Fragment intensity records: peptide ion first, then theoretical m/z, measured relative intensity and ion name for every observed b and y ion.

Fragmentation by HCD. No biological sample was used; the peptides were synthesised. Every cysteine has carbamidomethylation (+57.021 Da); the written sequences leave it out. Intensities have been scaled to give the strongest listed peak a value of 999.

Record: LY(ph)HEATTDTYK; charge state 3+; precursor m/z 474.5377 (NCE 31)
147.113	999 <y1>
310.176	490 <y2>
312.115	340 <b4(2+)>
347.633	430 <b5(2+)>
357.121	40 <b2>
398.157	120 <b6(2+)>
411.224	569 <y3>
494.180	799 <b3>
526.251	589 <y4>
533.246	50 <y9(2+)>
623.223	629 <b4>
627.298	919 <y5>
654.761	599 <y10(2+)>
694.260	440 <b5>
728.346	699 <y6>
795.307	50 <b6>
799.383	240 <y7>

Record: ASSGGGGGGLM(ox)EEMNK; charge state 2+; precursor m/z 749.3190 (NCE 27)
147.113	360 <y1>
159.076	160 <b2>
261.156	480 <y2>
303.130	80 <b4>
360.151	120 <b5>
392.196	480 <y3>
474.194	80 <b7>
521.239	360 <y4>
541.236	160 <y10(2+)>
569.747	160 <y11(2+)>
598.258	360 <y12(2+)>
626.768	480 <y13(2+)>
650.281	400 <y5>
670.284	999 <y14(2+)>
701.321	120 <b10>
713.800	240 <y15(2+)>
797.317	519 <y6>
910.401	200 <y7>
967.422	360 <y8>
1024.444	519 <y9>
1081.465	559 <y10>
1106.442	160 <b13>
1138.487	559 <y11>
1195.508	519 <y12>
1252.530	440 <y13>
1339.562	160 <y14>

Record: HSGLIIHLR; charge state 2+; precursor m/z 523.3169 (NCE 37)
175.119	699 <y1>
225.098	500 <b2>
282.120	50 <b3>
288.203	90 <y2>
395.204	110 <b4>
425.262	140 <y3>
508.288	80 <b5>
538.346	210 <y4>
621.372	120 <b6>
651.430	200 <y5>
758.431	30 <b7>
764.514	80 <y6>
821.536	639 <y7>
908.568	999 <y8>

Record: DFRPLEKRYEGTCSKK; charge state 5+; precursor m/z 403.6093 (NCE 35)
147.113	999 <y1>
210.106	60 <b3(2+)>
261.639	50 <y4(2+)>
275.208	300 <y2>
312.163	30 <y5(2+)>
315.174	30 <b5(2+)>
340.673	40 <y6(2+)>
362.240	110 <y3>
419.204	200 <b3>
419.552	100 <y10(3+)>
462.566	30 <y11(3+)>
498.256	30 <b12(3+)>
500.261	60 <y12(3+)>
516.257	20 <b4>
522.270	170 <y4>
532.612	20 <y13(3+)>
564.777	50 <y9(2+)>
623.318	30 <y5>
628.824	50 <y10(2+)>
693.346	50 <y11(2+)>
749.888	20 <y12(2+)>

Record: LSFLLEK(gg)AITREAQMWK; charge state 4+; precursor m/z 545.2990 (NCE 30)
147.113	100 <y1>
201.123	230 <b2>
333.192	100 <y2>
348.192	250 <b3>
461.276	100 <b4>
464.233	50 <y3>
474.740	30 <y7(2+)>
492.598	60 <y11(3+)>
525.263	150 <y8(2+)>
535.612	50 <y12(3+)>
565.334	20 <b9(2+)>
572.321	30 <b14(3+)>
573.307	240 <y13(3+)>
581.805	280 <y9(2+)>
611.001	210 <y14(3+)>
617.324	440 <y10(2+)>
660.024	190 <y15(3+)>
663.328	20 <y5>
689.035	180 <y16(3+)>
738.393	320 <y11(2+)>
802.914	669 <y12(2+)>
859.456	999 <y13(2+)>
915.998	460 <y14(2+)>

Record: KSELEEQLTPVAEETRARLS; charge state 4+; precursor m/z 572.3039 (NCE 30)
106.050	10 <y1>
352.214	30 <y6(2+)>
410.226	170 <y11(3+)>
422.706	20 <b7(2+)>
443.909	30 <y12(3+)>
458.261	20 <b4>
479.248	20 <b8(2+)>
516.775	70 <y9(2+)>
529.772	80 <b9(2+)>
566.309	60 <y10(2+)>
587.304	40 <b5>
614.836	999 <y11(2+)>
665.360	210 <y12(2+)>
716.346	50 <b6>
721.902	80 <y13(2+)>
844.405	110 <b7>
957.489	60 <b8>
1058.536	10 <b9>

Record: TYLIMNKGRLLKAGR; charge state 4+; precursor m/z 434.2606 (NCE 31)
175.119	40 <y1>
232.140	10 <y2>
265.118	110 <b2>
303.178	40 <y3>
371.572	20 <y10(3+)>
378.202	20 <b3>
415.252	160 <y11(3+)>
431.272	30 <y4>
435.785	100 <y8(2+)>
452.947	290 <y12(3+)>
490.641	519 <y13(3+)>
499.833	90 <y9(2+)>
544.357	10 <y5>
544.996	140 <y14(3+)>
556.854	340 <y10(2+)>
622.374	999 <y11(2+)>
678.916	370 <y12(2+)>
735.458	40 <y13(2+)>

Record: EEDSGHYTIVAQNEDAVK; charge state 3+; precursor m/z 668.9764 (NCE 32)
147.113	260 <y1>
246.181	90 <y2>
317.218	90 <y3>
432.245	190 <y4>
561.288	170 <y5>
655.232	80 <b6>
675.331	569 <y6>
744.378	60 <y13(2+)>
803.389	420 <y7>
818.295	80 <b7>
874.427	999 <y8>
919.343	260 <b8>
973.495	270 <y9>
1032.427	300 <b9>
1131.495	80 <b10>

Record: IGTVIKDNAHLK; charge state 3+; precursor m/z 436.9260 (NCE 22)
171.113	70 <b2>
260.197	10 <y2>
272.160	10 <b3>
371.229	10 <b4>
413.233	20 <y7(2+)>
469.775	90 <y8(2+)>
519.309	70 <y9(2+)>
525.291	20 <b10(2+)>
569.833	310 <y10(2+)>
582.336	20 <y5>
598.343	999 <y11(2+)>
697.363	30 <y6>
825.458	30 <y7>
938.542	10 <y8>

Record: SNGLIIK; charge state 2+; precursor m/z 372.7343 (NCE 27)
147.113	999 <y1>
202.082	300 <b2>
259.104	120 <b3>
260.197	529 <y2>
372.188	40 <b4>
373.281	350 <y3>
485.272	10 <b5>
486.365	70 <y4>
543.386	909 <y5>
657.429	250 <y6>